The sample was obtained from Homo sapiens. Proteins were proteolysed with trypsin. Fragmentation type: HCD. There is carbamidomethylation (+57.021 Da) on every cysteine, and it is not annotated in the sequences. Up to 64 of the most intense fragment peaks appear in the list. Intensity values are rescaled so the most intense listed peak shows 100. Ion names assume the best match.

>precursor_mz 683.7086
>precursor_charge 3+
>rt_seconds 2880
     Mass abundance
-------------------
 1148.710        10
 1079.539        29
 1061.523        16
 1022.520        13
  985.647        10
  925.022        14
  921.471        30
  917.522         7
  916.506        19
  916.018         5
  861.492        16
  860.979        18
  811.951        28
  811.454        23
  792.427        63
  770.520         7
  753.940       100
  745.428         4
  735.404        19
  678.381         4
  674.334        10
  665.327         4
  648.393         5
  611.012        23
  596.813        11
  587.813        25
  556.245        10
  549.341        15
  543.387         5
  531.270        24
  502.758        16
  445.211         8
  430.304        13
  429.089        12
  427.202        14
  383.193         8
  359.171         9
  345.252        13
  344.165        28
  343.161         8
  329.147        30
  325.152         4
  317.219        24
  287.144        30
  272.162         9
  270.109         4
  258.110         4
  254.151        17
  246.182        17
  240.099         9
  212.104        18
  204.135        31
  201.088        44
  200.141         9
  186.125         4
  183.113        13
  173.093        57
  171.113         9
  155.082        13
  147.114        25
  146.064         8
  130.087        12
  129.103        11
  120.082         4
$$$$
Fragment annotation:
147.114: y1
204.135: y2
317.219: y3
430.304: y4
543.387: y5
770.520: y7
985.647: y9
1148.710: y10
648.393: y11^2
753.940: y13^2
811.454: y14^2
925.022: y16^2
201.088: b2
329.147: b3
129.103: y1-H2O
130.087: y1-NH3
186.125: y2-H2O
745.428: y13-NH3^2
916.018: y16-H2O^2
916.506: y16-NH3^2
173.093: a2
171.113: int(LG)
212.104: int(PN)
240.099: int(EQ-H2O)
258.110: int(EQ)
343.161: int(QVD)
359.171: int(PNF)
120.082: imm. F
811.951: y14^2 isotope
Possible identities: {"AEQVDPNFYSKNLLLLGK": "very strong"}
Mods: none
Precursor mass error: +4.7 ppm
Share of listed intensity explained: 49%
Bond coverage: 13 of 17
Protein match: Regulator of microtubule dynamics protein 1 (RMDN1, Q96DB5)
Location: 251-268
Species: Homo sapiens
Neutral mass: 2048.104 Da
Order taken from the database: A1-E2, P6-N7, S10-K11, N12-L13